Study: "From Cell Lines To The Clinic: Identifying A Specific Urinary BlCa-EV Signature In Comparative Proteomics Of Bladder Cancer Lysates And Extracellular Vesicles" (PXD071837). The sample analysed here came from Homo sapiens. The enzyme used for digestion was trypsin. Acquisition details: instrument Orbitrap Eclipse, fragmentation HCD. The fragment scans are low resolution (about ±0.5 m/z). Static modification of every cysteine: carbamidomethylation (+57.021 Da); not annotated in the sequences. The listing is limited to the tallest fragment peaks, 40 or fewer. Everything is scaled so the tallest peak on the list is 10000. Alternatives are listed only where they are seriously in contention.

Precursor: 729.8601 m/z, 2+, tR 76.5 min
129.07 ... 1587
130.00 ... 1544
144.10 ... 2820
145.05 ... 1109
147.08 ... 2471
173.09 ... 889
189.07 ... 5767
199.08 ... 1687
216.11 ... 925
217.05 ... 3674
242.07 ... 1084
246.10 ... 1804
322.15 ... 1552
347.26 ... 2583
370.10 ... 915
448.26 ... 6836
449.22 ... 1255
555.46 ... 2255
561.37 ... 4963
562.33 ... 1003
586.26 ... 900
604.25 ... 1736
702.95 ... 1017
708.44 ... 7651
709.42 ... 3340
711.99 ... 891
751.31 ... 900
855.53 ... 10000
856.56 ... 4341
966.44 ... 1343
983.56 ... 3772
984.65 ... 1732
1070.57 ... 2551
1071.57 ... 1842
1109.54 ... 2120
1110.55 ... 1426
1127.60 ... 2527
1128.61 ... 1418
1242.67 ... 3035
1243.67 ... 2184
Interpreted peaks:
mz,ion
708.44,b7
709.42,b7 isotope
147.08,y1
604.25,y5-H2O
129.07,y1-H2O
242.07,y2-H2O
751.31,y6
173.09,b2
Best match: GDGYVDTESKFLK
Est. probability: 65%
Neutral mass: 1457.706 Da